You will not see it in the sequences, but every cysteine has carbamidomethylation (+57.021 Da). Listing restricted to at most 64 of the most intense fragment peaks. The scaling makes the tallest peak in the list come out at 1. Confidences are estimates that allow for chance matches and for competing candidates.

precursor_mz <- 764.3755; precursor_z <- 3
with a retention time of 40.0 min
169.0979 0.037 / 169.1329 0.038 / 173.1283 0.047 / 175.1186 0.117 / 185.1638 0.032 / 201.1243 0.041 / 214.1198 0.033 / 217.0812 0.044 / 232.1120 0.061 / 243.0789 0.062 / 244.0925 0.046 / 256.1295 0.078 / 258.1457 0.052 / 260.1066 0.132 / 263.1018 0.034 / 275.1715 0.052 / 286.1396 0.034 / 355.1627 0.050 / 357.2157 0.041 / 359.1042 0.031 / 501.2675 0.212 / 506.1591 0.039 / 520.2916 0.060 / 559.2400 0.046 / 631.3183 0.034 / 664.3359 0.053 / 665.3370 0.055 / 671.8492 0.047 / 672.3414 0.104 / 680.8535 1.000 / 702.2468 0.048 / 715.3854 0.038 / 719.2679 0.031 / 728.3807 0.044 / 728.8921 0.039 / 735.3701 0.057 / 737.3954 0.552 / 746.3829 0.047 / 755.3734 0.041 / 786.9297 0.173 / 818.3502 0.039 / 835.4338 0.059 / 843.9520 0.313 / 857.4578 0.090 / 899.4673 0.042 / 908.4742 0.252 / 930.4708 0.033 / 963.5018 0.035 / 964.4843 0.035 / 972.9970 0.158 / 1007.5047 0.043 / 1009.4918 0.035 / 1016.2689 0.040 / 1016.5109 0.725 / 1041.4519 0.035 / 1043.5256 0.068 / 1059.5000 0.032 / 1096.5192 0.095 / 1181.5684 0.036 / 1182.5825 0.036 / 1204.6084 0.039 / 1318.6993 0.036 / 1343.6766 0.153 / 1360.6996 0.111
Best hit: VCSEENVIPSSTNPTRPFTR
Posterior probability: 99%
Modifications: only the fixed ones
Molecular formula: C96H155N29O34S
Monoisotopic mass: 2290.1012 Da
Mass error: +1.5 ppm
Share of listed intensity explained: 72%
Cleavages seen: 10 of 19
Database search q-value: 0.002
Explained peaks: y12++ at 680.8535 | y18++ at 1016.5109 | y13++ at 737.3954 | y15++ at 843.9520 | y16++ at 908.4742 | y14++ at 786.9297 | y17++ at 972.9970 | y12-NH3 at 1343.6766 | b2 at 260.1066 | y1 at 175.1186 | y12 at 1360.6996 | y12-NH3++ at 672.3414 | y19++ at 1096.5192 | y7-NH3 at 857.4578 | a2 at 232.1120 | y4 at 520.2916 | y15-NH3++ at 835.4338 | b6-NH3 at 702.2468 | y12-H2O++ at 671.8492 | int(EN) at 244.0925 | int(SE) at 217.0812 | y18-H2O++ at 1007.5047 | y16-H2O++ at 899.4673 | int(CSEE) at 506.1591 | y17-NH3++ at 964.4843 | int(NV) at 214.1198 | b6 at 719.2679

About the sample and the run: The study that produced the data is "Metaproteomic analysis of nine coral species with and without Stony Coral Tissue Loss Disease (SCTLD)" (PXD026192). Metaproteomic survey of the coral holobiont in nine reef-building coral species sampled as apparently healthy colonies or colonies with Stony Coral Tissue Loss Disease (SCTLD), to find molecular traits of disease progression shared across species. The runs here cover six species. The sample: organism: Pseudodiploria clivosa; material: coral nubbin (tissue with skeleton). Digestion was done with trypsin. The instrument was Orbitrap Fusion Lumos.